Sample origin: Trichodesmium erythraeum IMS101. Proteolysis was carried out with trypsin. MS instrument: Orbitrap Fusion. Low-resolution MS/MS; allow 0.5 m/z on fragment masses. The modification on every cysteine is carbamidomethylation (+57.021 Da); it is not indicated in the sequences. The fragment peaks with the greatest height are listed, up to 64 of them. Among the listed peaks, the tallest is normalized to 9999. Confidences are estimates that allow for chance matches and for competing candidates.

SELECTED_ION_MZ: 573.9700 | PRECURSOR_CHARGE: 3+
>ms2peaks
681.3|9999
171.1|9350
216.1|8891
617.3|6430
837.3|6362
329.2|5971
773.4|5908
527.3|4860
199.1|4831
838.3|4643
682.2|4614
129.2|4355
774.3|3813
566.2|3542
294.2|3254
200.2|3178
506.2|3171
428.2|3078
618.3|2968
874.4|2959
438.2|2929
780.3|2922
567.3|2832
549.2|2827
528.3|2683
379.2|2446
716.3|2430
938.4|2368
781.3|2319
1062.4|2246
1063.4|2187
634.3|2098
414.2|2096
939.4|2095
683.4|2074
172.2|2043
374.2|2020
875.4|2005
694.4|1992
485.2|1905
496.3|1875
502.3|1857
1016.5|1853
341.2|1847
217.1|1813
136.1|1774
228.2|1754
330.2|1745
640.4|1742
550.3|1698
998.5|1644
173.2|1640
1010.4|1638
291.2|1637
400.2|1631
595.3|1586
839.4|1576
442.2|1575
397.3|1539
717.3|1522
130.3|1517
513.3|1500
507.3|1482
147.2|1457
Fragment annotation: y1 +K = 147.2; y3 +GS = 291.2; y4 +M[+15.9949] = 438.2; y5 +Q = 566.2; y6 +D = 681.3; y6 2+ = 341.2; y7 +V = 780.3; y8 +G = 837.3; y9 +T = 938.4; b2 +VV = 199.1; b4 +TN = 414.2; b5 +L = 527.3; b6 +L = 640.4; b9 2+ +AAT = 442.2; y1-H2O = 129.2; y2-H2O = 216.1; y5-NH3 = 549.2; y11-H2O = 1062.4; b7-NH3 = 694.4; a2 = 171.1; y6 isotope = 682.2
ID: VVTNLLAATGVDQM[+15.9949]GSK (prob. 0.99)
Mods: oxidation on M14; Chemical formula: C72H126N20O26S; Theoretical neutral mass: 1718.8873 Da; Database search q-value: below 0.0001; Organism: Trichodesmium erythraeum; Measured neutral mass: 1718.888 Da